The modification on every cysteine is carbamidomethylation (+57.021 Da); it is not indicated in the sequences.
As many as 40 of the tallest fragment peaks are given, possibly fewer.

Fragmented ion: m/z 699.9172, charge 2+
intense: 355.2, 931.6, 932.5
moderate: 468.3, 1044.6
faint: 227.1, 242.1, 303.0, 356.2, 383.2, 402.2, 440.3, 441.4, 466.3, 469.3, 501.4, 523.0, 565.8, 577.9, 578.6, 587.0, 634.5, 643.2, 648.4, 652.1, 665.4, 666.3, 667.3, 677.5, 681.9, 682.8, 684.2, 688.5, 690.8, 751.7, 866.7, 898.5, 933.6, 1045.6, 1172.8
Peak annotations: 227.1 = b2 | 303.0 = y2 | 355.2 = b3 | 356.2 = b3 M+1 | 402.2 = y3 | 440.3 = a4 | 466.3 = y8 2+ | 468.3 = b4 | 469.3 = b4 M+1 | 501.4 = y4 | 523.0 = y9 2+ | 577.9 = y10-H2O 2+ | 587.0 = y10 2+ | 648.4 = y5 | 688.5 = y6-NH3 | 751.7 = b7 | 898.5 = b8 | 931.6 = y8 | 932.5 = y8 M+1 | 1044.6 = y9 | 1045.6 = y9 M+1 | 1172.8 = y10
Peptide call: LLQIPEGFVVQR, probability 0.99
Mods: none
Calculated monoisotopic mass: 1397.8031 Da
Precursor mass error: +12.0 ppm
Explained intensity: 87%
Precursor neutral mass: 1397.820 Da
Stretches of unproven order: P5-G7, Q11-R12

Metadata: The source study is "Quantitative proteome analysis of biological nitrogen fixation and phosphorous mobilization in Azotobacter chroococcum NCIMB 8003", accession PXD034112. Label-free quantitative proteomics of the free-living diazotroph Azotobacter chroococcum grown under nitrogen-fixing (diazotrophic) and/or phosphorus-mobilizing conditions. Cells were sampled at matched growth and consumption rates to compare proteome changes between conditions. The dataset was later reanalysed to test how statistical methods affect functional enrichment. Sample conditions: organism: Azotobacter chroococcum; strain: NCIMB 8003; material: cells. The proteins underwent trypsin digestion. Tandem mass spectra were obtained on Orbitrap Fusion by means of CID fragmentation. Fragment tolerance: 0.5 m/z.